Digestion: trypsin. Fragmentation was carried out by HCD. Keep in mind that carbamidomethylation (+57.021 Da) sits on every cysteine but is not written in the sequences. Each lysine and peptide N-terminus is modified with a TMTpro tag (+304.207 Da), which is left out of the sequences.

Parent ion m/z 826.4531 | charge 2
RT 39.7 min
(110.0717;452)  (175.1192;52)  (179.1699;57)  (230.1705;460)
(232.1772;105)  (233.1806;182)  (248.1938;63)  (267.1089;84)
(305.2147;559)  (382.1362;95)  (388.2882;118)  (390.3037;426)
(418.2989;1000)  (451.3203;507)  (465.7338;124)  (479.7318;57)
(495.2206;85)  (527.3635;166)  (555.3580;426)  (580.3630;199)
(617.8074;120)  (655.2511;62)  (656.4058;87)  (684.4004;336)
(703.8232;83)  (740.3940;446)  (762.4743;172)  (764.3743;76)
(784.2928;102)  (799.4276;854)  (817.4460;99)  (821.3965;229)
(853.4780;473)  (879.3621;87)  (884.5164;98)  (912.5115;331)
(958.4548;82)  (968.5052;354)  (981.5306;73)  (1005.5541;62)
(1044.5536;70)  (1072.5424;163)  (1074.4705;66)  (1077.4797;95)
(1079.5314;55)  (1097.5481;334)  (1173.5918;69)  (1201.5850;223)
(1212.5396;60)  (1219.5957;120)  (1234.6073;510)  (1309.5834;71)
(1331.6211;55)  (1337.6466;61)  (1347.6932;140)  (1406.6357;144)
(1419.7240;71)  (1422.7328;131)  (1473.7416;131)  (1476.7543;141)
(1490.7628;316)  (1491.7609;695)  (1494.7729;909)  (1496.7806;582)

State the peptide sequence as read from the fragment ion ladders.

With a charge of 2+, the precursor at m/z 826.4531 amounts to 1650.892 Da as a neutral molecule.

y series, C-terminal end first, starting from the mass of water plus a proton (19.018):
y1 451.3203: +432.3025 = K(+304.21)
y2 580.3630: +129.0427 = E
y3 740.3940: +160.0310 = C(+57.02)
y4 853.4780: +113.0840 = L/I
y5 968.5052: +115.0272 = D
y6 1097.5481: +129.0429 = E
y7 1234.6073: +137.0592 = H
Intact peptide (MH+) less the final y ion: 417.29 = L/I with the terminal +304.21

Starting from a proton (1.007), the b series reads from the N-terminus:
b1 418.2989: +417.2916 = L/I with the terminal +304.21
b2 555.3580: +137.0591 = H
b3 684.4004: +129.0424 = E
b4 799.4276: +115.0272 = D
b5 912.5115: +113.0839 = L/I
b6 1072.5424: +160.0309 = C(+57.02)
b7 1201.5850: +129.0426 = E
Beyond the last b ion, up to the whole peptide (MH+, less water): 432.30 = K(+304.21)

The peptide that matches is LHEDLCEK, with a calculated mass of 1650.890 Da. The ladders do not distinguish L from I.

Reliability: almost certain, 99%
Annotated peaks: immonium H 110.0717 | int. HE 267.1089 | tag ion 305.2147 | int. HED 382.1362 | a1 390.3037 | b1 418.2989 | y1 451.3203 | int. HEDL 495.2206 | a2 527.3635 | b2 555.3580 | y2 580.3630 | y7^2 617.8074 | a3 656.4058 | b3 684.4004 | y3 740.3940 | b4 799.4276 | parent-18^2 817.4460 | y4 853.4780 | a5 884.5164 | b5 912.5115 | y5 968.5052 | a6 1044.5536 | b6 1072.5424 | y6-18 1079.5314 | y6 1097.5481 | a7 1173.5918 | b7 1201.5850 | y7 1234.6073